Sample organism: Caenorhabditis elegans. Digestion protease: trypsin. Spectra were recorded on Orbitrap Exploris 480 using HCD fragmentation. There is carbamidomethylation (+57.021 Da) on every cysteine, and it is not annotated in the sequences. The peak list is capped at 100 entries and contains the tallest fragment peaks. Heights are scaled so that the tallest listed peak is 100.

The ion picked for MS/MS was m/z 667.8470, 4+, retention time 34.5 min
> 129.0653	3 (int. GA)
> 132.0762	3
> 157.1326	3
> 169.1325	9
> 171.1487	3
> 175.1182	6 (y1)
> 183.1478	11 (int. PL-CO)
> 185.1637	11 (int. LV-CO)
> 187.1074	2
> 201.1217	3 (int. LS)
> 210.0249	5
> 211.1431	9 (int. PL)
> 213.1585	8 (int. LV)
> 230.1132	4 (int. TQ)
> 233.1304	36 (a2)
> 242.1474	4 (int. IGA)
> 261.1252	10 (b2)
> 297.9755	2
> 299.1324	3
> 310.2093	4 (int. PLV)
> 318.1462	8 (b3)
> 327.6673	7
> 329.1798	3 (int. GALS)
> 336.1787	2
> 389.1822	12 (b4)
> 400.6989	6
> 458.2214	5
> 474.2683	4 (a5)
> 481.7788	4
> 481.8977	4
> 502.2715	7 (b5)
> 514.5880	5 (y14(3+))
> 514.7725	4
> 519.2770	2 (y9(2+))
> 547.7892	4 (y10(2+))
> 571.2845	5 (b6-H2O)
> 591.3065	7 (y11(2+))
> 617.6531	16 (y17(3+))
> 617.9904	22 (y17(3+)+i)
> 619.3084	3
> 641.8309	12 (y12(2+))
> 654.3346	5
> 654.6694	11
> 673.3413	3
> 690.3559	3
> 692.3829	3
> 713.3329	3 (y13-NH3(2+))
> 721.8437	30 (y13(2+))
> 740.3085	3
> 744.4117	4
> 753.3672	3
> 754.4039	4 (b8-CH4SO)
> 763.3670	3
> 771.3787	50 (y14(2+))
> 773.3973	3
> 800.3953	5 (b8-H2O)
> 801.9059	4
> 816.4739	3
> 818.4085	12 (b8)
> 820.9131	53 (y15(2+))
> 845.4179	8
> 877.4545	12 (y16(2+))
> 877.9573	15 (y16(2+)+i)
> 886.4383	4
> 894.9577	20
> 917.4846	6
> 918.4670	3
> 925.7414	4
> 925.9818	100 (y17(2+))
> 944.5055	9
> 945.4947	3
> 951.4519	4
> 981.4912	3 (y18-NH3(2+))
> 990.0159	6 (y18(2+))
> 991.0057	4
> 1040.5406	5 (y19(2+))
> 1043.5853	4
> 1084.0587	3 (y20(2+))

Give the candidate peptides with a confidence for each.
M[Oxidation]IGALSTQPLVVCTSGHRPVNSATR (0.99)

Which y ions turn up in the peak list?
y1, y9, y10, y11, y12, y13, y14, y15, y16, y17, y18, y19 and y20.